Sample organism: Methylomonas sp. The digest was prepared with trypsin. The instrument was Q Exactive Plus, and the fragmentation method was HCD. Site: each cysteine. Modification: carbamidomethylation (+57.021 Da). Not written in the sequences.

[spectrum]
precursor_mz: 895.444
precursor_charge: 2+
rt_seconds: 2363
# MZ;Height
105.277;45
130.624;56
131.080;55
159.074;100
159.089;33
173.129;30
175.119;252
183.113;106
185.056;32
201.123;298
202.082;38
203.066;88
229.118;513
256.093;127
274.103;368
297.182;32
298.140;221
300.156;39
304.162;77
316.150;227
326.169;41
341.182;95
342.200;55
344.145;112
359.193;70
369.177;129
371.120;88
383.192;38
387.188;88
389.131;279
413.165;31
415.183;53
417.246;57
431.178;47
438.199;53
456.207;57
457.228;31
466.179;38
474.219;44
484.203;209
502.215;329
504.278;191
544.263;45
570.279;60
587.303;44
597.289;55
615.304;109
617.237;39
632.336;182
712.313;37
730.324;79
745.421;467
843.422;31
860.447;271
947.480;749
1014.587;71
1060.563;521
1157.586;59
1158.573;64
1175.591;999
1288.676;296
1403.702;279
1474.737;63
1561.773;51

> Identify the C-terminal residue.
Arginine, symbol R.

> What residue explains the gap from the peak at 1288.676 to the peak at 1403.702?
Gap 115.026: aspartate (D), residue mass 115.027.

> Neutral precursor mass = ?
1788.873 Da [(m/z − 1.00728) × 2].

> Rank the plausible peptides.
LDSADIDLSDIQSLER
Certainty: near certain, 99%

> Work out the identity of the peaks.
175.119 y1
304.162 y2
417.246 y3
504.278 y4
632.336 y5
745.421 y6
860.447 y7
947.480 y8
1060.563 y9
1175.591 y10
1288.676 y11
1403.702 y12
1474.737 y13
1561.773 y14
229.118 b2
316.150 b3
387.188 b4
502.215 b5
615.304 b6
730.324 b7
1157.586 y10-18
298.140 b3-18
369.177 b4-18
484.203 b5-18
597.289 b6-18
712.313 b7-18
201.123 a2
359.193 a4
474.219 a5
587.303 a6
185.056 DS-18 internal
203.066 DS internal
256.093 DSA-18 internal
274.103 DSA internal
300.156 ADI internal
342.200 IDL internal
344.145 DID internal
389.131 DSAD internal
415.183 ADID internal
431.178 DLSD internal
457.228 DIDL internal

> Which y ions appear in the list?
y1, y2, y3, y4, y5, y6, y7, y8, y9, y10, y11, y12, y13 and y14.

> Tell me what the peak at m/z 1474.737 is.
Ion: y13. m/z: 1474.737. Corresponds to the last 13 residues (ADIDLSDIQSLER), charge 1+.